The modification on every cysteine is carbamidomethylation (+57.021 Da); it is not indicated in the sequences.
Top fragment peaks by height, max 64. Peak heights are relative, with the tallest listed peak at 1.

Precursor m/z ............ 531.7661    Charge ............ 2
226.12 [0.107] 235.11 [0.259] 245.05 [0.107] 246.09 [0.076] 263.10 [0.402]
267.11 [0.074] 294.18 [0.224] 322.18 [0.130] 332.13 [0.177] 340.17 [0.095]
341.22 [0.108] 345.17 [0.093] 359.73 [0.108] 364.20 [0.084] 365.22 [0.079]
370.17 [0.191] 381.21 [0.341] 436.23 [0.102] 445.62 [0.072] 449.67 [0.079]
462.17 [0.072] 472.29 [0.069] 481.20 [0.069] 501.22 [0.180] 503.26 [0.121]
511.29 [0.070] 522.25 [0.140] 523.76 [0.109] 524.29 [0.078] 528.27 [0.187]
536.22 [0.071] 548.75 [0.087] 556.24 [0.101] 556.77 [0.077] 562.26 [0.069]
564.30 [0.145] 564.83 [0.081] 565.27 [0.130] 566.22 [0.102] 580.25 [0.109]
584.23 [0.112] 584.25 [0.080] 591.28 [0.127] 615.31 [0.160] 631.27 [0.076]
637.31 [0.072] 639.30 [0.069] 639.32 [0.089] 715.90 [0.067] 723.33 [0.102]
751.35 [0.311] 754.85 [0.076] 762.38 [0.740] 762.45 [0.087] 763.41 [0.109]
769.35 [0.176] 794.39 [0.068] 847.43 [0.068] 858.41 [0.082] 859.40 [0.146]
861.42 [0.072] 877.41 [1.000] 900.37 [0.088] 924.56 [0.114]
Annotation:
* 294.18 = y2
* 381.21 = y3
* 615.31 = y5
* 762.38 = y6
* 877.41 = y7
* 503.26 = y8 2+
* 769.35 = b7
* 859.40 = y7-H2O
* 751.35 = b7-H2O
Peptide call: GKDFSFSFK
Confidence: 99%
Elemental formula: C51H71N11O14
Matched intensity: 36%
Bonds covered: 6 of 8
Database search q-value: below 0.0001
Precursor neutral mass: 1061.518 Da
Order not shown by the fragments: S5-F6, F8-K9

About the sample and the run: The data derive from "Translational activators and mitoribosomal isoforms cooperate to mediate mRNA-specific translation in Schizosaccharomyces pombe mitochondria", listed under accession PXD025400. Sample source (organism): Schizosaccharomyces pombe 927. Digested with trypsin. Spectra were acquired on timsTOF Pro.